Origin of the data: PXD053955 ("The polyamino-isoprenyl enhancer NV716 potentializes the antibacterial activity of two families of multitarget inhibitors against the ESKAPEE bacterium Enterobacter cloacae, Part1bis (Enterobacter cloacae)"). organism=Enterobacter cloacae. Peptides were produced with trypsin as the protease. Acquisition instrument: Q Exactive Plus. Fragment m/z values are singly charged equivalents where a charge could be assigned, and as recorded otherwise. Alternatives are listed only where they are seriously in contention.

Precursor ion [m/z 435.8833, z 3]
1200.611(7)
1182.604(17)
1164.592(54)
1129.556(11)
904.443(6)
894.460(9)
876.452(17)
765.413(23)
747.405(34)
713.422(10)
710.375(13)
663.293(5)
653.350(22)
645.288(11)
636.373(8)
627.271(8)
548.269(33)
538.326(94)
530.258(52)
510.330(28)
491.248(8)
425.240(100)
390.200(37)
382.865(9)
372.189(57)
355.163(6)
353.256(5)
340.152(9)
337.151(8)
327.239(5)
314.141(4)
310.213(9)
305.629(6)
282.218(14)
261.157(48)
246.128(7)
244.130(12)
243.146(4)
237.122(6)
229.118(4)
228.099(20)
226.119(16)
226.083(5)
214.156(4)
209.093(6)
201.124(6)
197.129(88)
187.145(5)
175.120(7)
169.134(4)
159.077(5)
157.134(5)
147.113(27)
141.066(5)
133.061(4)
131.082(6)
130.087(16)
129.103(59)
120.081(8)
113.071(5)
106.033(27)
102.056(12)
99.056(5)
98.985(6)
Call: [Carbamidomethyl]-IMIDLDGTENK - low; else IMID[Carbamidomethyl]LDGTENK - very low
Assigned peaks under the best match:
ion	m/z
imm E	102.056
y1-H2O+	129.103
y1-NH3+	130.087
y2++	131.082
y1+	147.113
y4-H2O++	237.122
y2-H2O+	243.146
y2-NH3+	244.130
y4++	246.128
y2+	261.157
y3-H2O+	372.189
y3+	390.200
y4+	491.248
y5+	548.269
y6-H2O+	645.288
y6+	663.293